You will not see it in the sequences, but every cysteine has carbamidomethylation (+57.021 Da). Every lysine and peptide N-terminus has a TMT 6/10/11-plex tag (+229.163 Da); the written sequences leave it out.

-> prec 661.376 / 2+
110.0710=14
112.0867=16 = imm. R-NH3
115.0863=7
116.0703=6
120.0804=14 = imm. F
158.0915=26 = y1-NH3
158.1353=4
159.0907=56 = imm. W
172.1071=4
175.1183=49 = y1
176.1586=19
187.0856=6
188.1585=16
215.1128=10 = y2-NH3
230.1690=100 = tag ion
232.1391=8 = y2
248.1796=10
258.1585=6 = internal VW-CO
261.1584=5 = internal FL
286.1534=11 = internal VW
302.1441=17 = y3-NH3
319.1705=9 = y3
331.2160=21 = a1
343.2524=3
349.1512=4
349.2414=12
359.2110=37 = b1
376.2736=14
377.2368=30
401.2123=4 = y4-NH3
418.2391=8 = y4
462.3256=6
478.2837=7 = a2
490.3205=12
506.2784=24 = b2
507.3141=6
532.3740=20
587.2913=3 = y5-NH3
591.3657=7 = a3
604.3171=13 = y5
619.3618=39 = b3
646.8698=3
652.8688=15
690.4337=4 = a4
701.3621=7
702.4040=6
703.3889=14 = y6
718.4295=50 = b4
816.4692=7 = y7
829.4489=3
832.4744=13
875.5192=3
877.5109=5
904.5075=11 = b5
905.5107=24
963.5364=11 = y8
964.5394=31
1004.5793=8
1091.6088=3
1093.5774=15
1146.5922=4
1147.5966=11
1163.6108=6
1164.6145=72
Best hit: EFLVWVSGR, probability 99%
Modifications: only the fixed ones; Molecular formula: C60[13C]4H97N14[15N]O15; Share of listed intensity explained: 58%; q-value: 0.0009; Taxon: Nematostella vectensis; Observed mass: 1320.737 Da

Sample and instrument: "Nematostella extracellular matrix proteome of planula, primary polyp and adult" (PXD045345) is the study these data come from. Organism(s): Nematostella vectensis. The digest was prepared with trypsin. The spectra were recorded on Q Exactive.